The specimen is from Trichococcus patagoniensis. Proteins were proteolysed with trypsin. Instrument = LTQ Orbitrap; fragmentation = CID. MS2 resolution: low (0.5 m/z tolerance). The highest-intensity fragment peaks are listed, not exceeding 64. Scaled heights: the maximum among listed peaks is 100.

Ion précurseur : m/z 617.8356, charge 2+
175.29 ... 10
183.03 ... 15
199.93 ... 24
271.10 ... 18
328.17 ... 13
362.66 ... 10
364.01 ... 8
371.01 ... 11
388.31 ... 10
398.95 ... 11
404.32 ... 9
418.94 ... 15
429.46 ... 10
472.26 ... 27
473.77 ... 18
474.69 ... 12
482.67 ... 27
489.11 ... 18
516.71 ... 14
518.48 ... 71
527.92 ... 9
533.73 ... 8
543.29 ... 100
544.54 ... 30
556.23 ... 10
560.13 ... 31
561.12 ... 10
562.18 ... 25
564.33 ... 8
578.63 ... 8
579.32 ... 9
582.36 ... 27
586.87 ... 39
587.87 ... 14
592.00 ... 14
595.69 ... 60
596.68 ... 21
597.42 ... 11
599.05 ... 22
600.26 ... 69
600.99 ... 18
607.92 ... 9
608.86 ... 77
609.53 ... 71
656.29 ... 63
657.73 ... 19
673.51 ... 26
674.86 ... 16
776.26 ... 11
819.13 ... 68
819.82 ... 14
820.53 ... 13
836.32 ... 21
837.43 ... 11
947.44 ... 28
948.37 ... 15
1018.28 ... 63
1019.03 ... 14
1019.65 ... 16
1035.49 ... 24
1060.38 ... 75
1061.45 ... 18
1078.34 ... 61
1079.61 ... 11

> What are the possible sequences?
AQAQYIATGRR (confidence 0.99)

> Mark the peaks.
183.03 is b2-NH3, 199.93 is b2, 271.10 is b3, 371.01 is a4 or y3-NH3, 388.31 is y3, 398.95 is b4, 482.67 is y8^2, 489.11 is y4, 518.48 is y9^2, 560.13 is y5, 561.12 is y5 iso1, 562.18 is b5, 582.36 is y10^2, 608.86 is precursor-H2O^2, 609.53 is precursor-NH3^2, 836.32 is y7, 837.43 is y7 iso1, 1035.49 is y9, 1060.38 is b10, 1061.45 is b10 iso1